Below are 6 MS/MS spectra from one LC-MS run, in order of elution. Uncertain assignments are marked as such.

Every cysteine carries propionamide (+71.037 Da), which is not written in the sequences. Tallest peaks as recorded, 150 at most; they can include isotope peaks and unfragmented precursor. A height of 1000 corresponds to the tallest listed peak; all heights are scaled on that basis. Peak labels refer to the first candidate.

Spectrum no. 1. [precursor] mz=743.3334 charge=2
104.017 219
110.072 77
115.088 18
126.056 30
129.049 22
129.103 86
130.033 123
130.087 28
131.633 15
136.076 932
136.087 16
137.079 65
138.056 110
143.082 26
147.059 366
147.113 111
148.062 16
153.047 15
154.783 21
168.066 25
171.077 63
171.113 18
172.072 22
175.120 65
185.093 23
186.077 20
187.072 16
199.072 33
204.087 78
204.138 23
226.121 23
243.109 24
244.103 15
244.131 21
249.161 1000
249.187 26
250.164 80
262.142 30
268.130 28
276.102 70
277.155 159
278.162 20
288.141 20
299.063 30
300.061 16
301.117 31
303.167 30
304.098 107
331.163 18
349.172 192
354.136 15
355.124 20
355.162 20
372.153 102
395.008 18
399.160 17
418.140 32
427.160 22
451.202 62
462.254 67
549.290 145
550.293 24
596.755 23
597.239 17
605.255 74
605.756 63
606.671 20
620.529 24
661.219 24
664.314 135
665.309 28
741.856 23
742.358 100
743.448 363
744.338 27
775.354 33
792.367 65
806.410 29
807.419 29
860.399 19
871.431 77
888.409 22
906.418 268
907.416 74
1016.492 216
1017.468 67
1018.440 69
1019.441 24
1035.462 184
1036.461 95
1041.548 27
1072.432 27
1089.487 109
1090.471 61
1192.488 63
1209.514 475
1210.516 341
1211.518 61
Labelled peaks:
129.10  y1-H2O
130.09  y1-NH3
136.08  Y immonium
137.08  Y immonium+i
147.11  y1
243.11  internal-NQ
244.13  y2-H2O
249.16  a2
250.16  a2+i
262.14  y2
276.10  internal-CE-CO
277.16  b2
278.16  b2+i
288.14  internal-IC
304.10  internal-CE
331.16  y3-H2O
349.17  y3
372.15  internal-ENQ
418.14  internal-CEN
451.20  b3
462.25  y4
549.29  y5
550.29  y5+i
605.26  y10^2
605.76  y10^2+i
664.31  y6
775.35  y7-NH3
792.37  y7
888.41  y8-H2O
906.42  y8
907.42  y8+i
1018.44  y9-NH3
1019.44  y9-NH3+i
1035.46  y9
1036.46  y9+i
1192.49  y10-NH3
1209.51  y10
1210.52  y10+i
1211.52  y10+2i
ID: YICENQDSISS[+27.9949]K
Confidence in the match: good
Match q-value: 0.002
Source protein: Albumin (ALB, P02768)
Residues: 287-298

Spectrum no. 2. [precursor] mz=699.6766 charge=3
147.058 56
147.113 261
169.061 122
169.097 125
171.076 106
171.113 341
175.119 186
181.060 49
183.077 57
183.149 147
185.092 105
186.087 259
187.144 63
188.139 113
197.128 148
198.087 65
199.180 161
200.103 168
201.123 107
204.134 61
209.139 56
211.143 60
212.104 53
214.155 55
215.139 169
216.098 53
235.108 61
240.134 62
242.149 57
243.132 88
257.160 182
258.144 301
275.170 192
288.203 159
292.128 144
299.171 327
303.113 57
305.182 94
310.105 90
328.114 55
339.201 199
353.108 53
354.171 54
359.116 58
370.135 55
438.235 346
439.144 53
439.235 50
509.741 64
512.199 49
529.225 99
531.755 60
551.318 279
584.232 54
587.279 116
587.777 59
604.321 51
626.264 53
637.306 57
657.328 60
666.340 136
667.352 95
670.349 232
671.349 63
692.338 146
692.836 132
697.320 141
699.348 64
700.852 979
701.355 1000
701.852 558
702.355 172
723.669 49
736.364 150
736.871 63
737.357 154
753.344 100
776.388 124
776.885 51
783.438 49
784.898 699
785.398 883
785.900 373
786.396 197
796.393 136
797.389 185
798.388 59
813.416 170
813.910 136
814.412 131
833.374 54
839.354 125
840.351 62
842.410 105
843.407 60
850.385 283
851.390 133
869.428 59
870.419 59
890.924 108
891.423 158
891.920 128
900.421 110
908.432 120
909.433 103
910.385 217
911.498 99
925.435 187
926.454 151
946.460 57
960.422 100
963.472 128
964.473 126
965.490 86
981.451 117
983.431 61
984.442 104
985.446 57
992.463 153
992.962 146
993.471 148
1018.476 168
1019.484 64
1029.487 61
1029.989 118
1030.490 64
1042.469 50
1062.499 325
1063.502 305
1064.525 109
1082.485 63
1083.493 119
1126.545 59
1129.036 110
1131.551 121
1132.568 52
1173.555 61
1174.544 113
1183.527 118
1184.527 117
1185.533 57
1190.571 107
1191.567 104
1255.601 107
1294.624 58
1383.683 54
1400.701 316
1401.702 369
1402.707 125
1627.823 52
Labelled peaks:
147.11  y1
171.11  b2
257.16  y2-H2O
258.14  y2-NH3
275.17  y2
299.17  b3
310.11  internal-S[+27.9949]DP-H2O
328.11  internal-S[+27.9949]DP
339.20  internal-PLQ
359.12  internal-QS[+27.9949]D
438.24  y3
439.24  y3+i
512.20  b5-NH3
529.23  b5
531.76  y8^2
551.32  y4
604.32  internal-PLQHQ
666.34  y5
692.34  y11-NH3^2
692.84  y11-NH3^2+i
697.32  b7
736.36  y12^2
736.87  y12^2+i
776.39  y13-NH3^2
776.89  y13-NH3^2+i
784.90  y13^2
785.40  y13^2+i
785.90  y13^2+2i
786.40  y13^2+3i
797.39  y6
798.39  y6+i
842.41  y14^2
890.92  y15-H2O^2
891.42  y15-H2O^2+i
891.92  y15-H2O^2+2i
925.44  y7
992.46  y17^2
992.96  y17^2+i
993.47  y17^2+2i
1018.48  b10-NH3
1019.48  b10-NH3+i
1062.50  y8
1063.50  y8+i
1190.57  y9
1191.57  y9+i
1383.68  y11-NH3
1400.70  y11
1401.70  y11+i
1402.71  y11+2i
ID: LGQS[+27.9949]DPAPLQHQMDIYQK
Confidence in the match: good
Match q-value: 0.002
Source protein: Transketolase (TKT, P29401)
Residues: 187-204

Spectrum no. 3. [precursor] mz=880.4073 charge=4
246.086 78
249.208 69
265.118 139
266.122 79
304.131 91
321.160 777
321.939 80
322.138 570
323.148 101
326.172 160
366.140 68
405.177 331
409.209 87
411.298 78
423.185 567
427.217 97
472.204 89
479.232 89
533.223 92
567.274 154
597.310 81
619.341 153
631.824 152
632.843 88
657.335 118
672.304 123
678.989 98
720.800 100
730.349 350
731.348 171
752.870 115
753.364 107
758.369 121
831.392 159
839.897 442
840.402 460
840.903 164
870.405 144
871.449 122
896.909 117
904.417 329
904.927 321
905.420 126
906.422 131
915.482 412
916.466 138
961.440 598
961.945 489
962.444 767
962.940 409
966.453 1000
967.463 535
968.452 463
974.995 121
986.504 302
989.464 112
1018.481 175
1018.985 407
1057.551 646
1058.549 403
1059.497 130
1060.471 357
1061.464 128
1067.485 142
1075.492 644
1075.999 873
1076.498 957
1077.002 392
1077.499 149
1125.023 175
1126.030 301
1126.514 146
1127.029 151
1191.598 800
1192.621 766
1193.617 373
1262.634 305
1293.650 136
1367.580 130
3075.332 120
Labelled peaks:
265.12  internal-YT
304.13  b3-H2O
321.16  y2
322.14  b3
326.17  internal-PDI
405.18  b4-H2O
423.19  b4
427.22  internal-TPDI
472.20  internal-DLNE
631.82  y10^2
678.99  y16^3
730.35  b7-H2O
731.35  b7-H2O+i
752.87  y12^2
758.37  internal-PKPCNF
831.39  b8-H2O
839.90  y13^2
840.40  y13^2+i
840.90  y13^2+2i
904.42  y14^2
904.93  y14^2+i
905.42  y14^2+2i
906.42  b9
961.44  y15^2
961.95  y15^2+i
962.44  y15^2+2i
962.94  y15^2+3i
966.45  y7
967.46  y7+i
989.46  b10-H2O
1075.49  y17^2
1076.00  y17^2+i
1076.50  y17^2+2i
1077.00  y17^2+3i
1125.02  y18^2
1191.60  y9
1262.63  y10
ID: TGYTPDITGTSCVDLNECNQAPKPCNFICK picked at isotope +2
Confidence in the match: good
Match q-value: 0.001
Source protein: Fibrillin-1 (FBN1, P35555)
Residues: 2431-2460

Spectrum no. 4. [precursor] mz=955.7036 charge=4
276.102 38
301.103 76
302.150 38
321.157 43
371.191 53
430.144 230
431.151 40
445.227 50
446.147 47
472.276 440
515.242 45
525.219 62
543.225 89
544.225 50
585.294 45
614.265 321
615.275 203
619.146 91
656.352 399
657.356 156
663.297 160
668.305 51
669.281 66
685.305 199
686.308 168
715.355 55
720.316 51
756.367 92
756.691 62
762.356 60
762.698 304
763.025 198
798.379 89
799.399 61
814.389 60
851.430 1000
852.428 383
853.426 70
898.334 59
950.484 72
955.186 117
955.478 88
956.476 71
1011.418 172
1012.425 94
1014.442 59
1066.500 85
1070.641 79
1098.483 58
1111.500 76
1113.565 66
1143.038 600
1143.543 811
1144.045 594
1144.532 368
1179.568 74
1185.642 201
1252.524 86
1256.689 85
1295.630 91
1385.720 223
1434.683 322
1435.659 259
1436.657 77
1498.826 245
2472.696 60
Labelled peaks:
302.15  internal-PGF
371.19  b3
445.23  internal-HAHV
663.30  b5
720.32  b6
762.36  y21^3
851.43  y7
852.43  y7+i
853.43  y7+2i
950.48  y8
1143.04  y21^2
1143.54  y21^2+i
1144.05  y21^2+2i
1252.52  b11
1295.63  y11
ID: LEQYEGPGFCGPLAPGTGGPFTTCHAHVPPESFFK picked at isotope +2
Confidence in the match: tentative

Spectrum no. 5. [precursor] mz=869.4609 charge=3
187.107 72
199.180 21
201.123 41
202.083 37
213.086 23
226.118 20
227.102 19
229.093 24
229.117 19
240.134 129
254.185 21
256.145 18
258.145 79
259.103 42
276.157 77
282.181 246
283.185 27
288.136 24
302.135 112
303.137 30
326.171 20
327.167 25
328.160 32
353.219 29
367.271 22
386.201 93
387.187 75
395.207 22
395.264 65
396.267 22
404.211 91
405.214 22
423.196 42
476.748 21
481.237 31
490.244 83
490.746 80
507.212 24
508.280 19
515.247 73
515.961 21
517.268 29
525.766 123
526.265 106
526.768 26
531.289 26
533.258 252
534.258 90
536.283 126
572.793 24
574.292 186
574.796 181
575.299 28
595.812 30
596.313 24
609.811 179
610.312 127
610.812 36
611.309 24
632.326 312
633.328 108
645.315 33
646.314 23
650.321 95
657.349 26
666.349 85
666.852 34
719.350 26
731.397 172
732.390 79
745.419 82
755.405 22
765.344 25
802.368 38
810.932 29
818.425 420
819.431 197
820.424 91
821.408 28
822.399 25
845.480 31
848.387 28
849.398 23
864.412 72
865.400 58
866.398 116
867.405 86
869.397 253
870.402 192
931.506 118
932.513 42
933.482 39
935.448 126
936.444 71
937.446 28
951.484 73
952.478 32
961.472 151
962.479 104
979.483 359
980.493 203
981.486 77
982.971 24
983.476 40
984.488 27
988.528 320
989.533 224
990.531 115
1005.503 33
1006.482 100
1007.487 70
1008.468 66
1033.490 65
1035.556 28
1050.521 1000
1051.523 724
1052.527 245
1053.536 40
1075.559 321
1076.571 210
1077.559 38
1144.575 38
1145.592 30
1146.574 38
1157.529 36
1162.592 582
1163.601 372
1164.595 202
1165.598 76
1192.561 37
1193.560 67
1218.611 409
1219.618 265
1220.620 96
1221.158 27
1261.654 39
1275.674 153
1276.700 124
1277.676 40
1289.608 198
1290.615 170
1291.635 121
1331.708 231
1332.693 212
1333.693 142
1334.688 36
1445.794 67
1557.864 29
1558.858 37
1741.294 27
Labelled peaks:
187.11  internal-SV
201.12  internal-IS
229.12  internal-VE
240.13  internal-APA
258.15  a3
276.16  y2
282.18  internal-IAP
283.19  internal-IAP+i
353.22  internal-IAPA
386.20  y3-H2O
387.19  y3-NH3
395.21  a4
395.26  internal-PALI
396.27  internal-PALI+i
404.21  y3
405.21  y3+i
423.20  b4
481.24  b9-H2O^2
490.24  b9^2
490.75  b9^2+i
515.25  y4-H2O
525.77  b10^2
526.27  b10^2+i
526.77  b10^2+2i
533.26  y4
534.26  y4+i
536.28  b5
572.79  y11-H2O^2
574.29  b11^2
574.80  b11^2+i
575.30  b11^2+2i
609.81  b12^2
610.31  b12^2+i
610.81  b12^2+2i
611.31  b12^2+3i
632.33  y5
633.33  y5+i
650.32  b6
657.35  b13-H2O^2
666.35  b13^2
666.85  b13^2+i
731.40  y6
765.34  b7
818.43  y7
819.43  y7+i
848.39  b8-H2O
866.40  b8
867.41  b8+i
931.51  y8
932.51  y8+i
951.48  a9
961.47  b9-H2O
962.48  b9-H2O+i
979.48  b9
980.49  b9+i
988.53  y9
989.53  y9+i
990.53  y9+2i
1033.49  b10-NH3
1050.52  b10
1051.52  b10+i
1052.53  b10+2i
1053.54  b10+3i
1075.56  y10
1076.57  y10+i
1144.58  y11-H2O
1162.59  y11
1163.60  y11+i
1164.60  y11+2i
1165.60  y11+3i
1218.61  b12
1219.62  b12+i
1220.62  b12+2i
1275.67  y12
1331.71  b13
ID: AVDHINS[+27.9949]TIAPALISSGLSVVEQEK
Confidence in the match: tentative
Other contenders: AVDHINST[+27.9949]IAPALISSGLSVVEQEK [speculative]
Source protein: Gamma-enolase (ENO2, P09104)
Residues: 65-89

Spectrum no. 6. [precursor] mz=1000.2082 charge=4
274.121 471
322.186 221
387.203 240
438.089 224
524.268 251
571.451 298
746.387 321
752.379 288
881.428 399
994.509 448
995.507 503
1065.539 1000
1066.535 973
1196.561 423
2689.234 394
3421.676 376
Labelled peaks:
274.12  b3
322.19  y2
387.20  b4
524.27  y4
752.38  y6
881.43  y7
994.51  y8
995.51  y8+i
1065.54  y9
1066.54  y9+i
1196.56  y10
ID: MAAISESNINLCGSHCGVSIGEDGPSQMALEDLAMFR picked at isotope +2
Confidence in the match: fair
Other contenders: MAAISESN[+0.9840]INLCGSHCGVSIGEDGPSQMALEDLAMFR picked at isotope +1 [speculative]; MAAISESNIN[+0.9840]LCGSHCGVSIGEDGPSQMALEDLAMFR picked at isotope +1 [speculative]
Source protein: Transketolase (TKT, P29401)
Residues: 402-438

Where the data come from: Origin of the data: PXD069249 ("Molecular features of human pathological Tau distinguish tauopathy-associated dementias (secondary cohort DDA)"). Material from Homo sapiens was analysed. Peptides were produced with trypsin as the protease. Spectra were acquired by HCD fragmentation; the instrument was Q Exactive HF.